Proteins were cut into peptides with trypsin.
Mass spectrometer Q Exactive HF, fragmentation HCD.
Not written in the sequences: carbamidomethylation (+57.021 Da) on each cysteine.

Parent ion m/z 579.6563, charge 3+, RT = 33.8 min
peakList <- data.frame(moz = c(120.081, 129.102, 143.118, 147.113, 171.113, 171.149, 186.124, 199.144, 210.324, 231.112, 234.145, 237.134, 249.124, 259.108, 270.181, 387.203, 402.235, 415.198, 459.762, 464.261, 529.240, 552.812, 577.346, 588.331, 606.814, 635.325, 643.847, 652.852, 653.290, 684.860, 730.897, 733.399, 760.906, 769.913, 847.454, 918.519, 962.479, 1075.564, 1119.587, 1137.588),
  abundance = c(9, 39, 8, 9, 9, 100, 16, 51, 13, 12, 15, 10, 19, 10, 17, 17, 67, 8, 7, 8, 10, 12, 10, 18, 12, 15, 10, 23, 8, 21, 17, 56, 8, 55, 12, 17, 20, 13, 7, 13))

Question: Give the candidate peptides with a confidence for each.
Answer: VVAVVGHLN[Deamidated]SGTSIPASK (confident)

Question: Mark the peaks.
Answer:
129.102 y1-H2O
143.118 VA-CO internal
147.113 y1
171.113 VA internal
171.149 a2
199.144 b2
234.145 y2
270.181 b3
402.235 y4
606.814 y12²⁺
635.325 y13²⁺
684.860 y14²⁺
760.906 y16-H2O²⁺
769.913 y16²⁺
847.454 y9
962.479 y10
1075.564 y11

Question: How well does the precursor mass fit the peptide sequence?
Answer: theoretical_mz=579.6562; error=+0.1 ppm.

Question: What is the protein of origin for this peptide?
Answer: ABC-type transporter, periplasmic component: HAAT family (livK2, Q0K7B6), residues 120 to 137.